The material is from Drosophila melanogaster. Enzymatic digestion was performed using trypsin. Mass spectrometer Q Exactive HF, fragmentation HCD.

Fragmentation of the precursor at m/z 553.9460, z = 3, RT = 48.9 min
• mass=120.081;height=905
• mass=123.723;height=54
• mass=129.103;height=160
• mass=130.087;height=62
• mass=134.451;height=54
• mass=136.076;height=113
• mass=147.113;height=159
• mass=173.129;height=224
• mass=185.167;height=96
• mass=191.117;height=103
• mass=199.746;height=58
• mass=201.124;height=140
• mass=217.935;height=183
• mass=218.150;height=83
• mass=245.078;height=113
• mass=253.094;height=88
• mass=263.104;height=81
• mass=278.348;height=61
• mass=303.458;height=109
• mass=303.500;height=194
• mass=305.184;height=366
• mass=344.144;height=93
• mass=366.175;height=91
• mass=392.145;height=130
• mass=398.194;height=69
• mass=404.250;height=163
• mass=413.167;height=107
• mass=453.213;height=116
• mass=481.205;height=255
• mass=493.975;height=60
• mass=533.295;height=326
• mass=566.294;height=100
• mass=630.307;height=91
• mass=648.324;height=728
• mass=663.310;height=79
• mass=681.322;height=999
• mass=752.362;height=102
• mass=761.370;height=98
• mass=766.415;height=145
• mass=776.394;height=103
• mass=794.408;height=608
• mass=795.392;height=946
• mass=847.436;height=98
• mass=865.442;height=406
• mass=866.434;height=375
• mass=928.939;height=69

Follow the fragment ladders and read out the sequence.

In neutral form, the 3+ precursor at m/z 553.9460 has a mass of 1658.816 Da.

y ladder, starting at 19.018 for water plus a proton, read from the C-terminus:
y1 147.113: +128.095 = K
y2 218.150: +71.037 = A
y3 305.184: +87.034 = S
y4 404.250: +99.066 = V
y5 533.295: +129.045 = E
y6 648.324: +115.029 = D
y7 795.392: +147.068 = F
y8 866.434: +71.042 = A
Difference between MH+ and the last y ion: 793.39 = an unresolved gap

b-ion ladder, read starting at the N-terminus, from a single proton (1.007):
b2 201.124: +200.117 = tentatively L/I + S, or T + V, order unknown
b4 453.213: +252.089 = tentatively D + H, order unknown
b5 566.294: +113.081 = L/I
b6 681.322: +115.028 = D
b7 794.408: +113.086 = L/I
b8 865.442: +71.034 = A

Result: [200.117][252.089]LDLAFDEVSAK, incomplete where a mass is shown. Each L may be isoleucine.

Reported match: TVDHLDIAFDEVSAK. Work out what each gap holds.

200.117 = TV (calculated 200.116)
252.089 = DH (calculated 252.086)
Its calculated mass is 1658.815 Da, and the precursor gives 1658.816.

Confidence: 0.99
Interpreted peaks: 120.081 is imm. F | 129.103 is y1-H2O | 130.087 is y1-NH3 | 147.113 is y1 | 173.129 is a2 | 201.124 is b2 | 218.150 is y2 | 245.078 is int. DE | 253.094 is int. DH | 263.104 is int. FD | 305.184 is y3 | 344.144 is int. DEV | 366.175 is int. DHL | 392.145 is int. FDE | 398.194 is y7^2 | 404.250 is y4 | 453.213 is b4 | 481.205 is int. DHLD | 533.295 is y5 | 566.294 is b5 | 630.307 is y6-H2O | 648.324 is y6 | 663.310 is b6-H2O | 681.322 is b6 | 766.415 is a7 | 776.394 is b7-H2O | 794.408 is b7 | 795.392 is y7 | 847.436 is b8-H2O | 865.442 is b8 | 866.434 is y8